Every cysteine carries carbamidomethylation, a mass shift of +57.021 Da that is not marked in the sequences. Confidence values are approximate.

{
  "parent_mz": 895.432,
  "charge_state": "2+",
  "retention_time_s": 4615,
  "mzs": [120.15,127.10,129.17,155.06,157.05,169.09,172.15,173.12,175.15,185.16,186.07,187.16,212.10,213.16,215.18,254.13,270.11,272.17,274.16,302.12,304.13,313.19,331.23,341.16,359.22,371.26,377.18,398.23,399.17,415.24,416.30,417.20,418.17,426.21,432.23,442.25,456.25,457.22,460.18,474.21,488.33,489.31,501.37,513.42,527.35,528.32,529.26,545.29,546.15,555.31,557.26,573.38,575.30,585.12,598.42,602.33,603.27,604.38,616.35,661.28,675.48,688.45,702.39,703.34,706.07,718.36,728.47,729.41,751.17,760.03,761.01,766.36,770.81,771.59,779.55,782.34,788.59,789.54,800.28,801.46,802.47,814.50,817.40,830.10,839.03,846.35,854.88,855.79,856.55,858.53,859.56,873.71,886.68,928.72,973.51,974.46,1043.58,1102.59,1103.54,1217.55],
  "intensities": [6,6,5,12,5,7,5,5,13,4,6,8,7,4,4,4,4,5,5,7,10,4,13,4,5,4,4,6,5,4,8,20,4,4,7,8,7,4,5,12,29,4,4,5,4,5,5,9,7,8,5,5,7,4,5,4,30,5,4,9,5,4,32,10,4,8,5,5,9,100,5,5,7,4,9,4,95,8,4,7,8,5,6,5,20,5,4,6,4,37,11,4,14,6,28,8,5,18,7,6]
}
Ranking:
  ITGPGFDEDGVVDAIER, 0.99
Mods: none; Chemical formula: C77H120N20O29; Theoretical neutral mass: 1788.8530 Da; Backbone bonds with an ion: 15 of 16; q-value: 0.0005; Measured neutral mass: 1788.849 Da
Peak labels: 120.15 imm. F, 175.15 y1, 187.16 a2, 215.18 b2, 254.13 b3-H2O, 272.17 b3, 304.13 y2, 341.16 a4, 398.23 a5, 417.20 y3, 418.17 y3 isotope, 426.21 b5, 488.33 y4, 489.31 y4 isotope, 545.29 a6, 555.31 b6-H2O, 573.38 b6, 603.27 y5, 604.38 y5 isotope, 688.45 b7, 702.39 y6, 703.34 y6 isotope, 760.03 y14^2+, 779.55 y15-H2O^2+, 788.59 y15^2+, 801.46 y7, 817.40 b8, 839.03 y16^2+, 858.53 y8, 859.56 y8 isotope, 886.68 precursor-H2O^2+, 973.51 y9, 974.46 y9 isotope, 1102.59 y10, 1103.54 y10 isotope, 1217.55 y11

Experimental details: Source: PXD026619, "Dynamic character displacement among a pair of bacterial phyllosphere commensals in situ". Organisms in this study: Rhizobium sp. Leaf68 and Sphingomonas sp. Leaf257. Enzyme used for proteolysis: trypsin. The measurements used Orbitrap Fusion as the mass spectrometer and HCD for fragmentation. Fragment m/z values are accurate only to about 0.5.